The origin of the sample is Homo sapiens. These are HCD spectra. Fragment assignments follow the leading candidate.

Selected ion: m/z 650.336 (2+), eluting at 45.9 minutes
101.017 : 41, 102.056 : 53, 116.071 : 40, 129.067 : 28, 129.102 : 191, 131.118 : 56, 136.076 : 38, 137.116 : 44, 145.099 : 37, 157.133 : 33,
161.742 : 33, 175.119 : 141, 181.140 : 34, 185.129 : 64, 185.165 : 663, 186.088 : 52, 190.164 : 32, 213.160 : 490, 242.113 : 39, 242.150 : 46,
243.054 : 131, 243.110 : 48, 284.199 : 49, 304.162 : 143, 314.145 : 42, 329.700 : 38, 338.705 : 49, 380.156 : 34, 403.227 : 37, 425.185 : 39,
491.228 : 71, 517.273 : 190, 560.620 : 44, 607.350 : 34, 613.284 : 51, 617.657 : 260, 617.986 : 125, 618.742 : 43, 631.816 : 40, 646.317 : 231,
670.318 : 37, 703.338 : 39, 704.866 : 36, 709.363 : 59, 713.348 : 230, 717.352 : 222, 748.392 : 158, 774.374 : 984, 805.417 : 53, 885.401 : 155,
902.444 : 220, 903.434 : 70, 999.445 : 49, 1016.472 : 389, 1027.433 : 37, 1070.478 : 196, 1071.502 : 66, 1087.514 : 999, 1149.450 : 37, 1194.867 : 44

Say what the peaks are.
175.119 → y1+ +R
304.162 → y2+ +E
403.227 → y3+ +V
517.273 → y4+ +N
646.317 → y5+ +E
717.352 → y6+ +A
774.374 → y7+ +G
902.444 → y8+ +Q
1016.472 → y9+ +N
1087.514 → y10+ +A
213.160 → b2+ +VI
284.199 → b3+ +A
885.401 → y8-NH3+
999.445 → y9-NH3+
1070.478 → y10-NH3+
185.165 → a2+
129.067 → int GA
157.133 → int IA-CO
185.129 → int IA
186.088 → int AN
243.110 → int NQ
314.145 → int ANQ
102.056 → immonium E

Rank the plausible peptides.
VIANQGAENVER
Confidence in the match: 0.99

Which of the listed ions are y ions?
y1, y2, y3, y4, y5, y6, y7, y8, y9 and y10.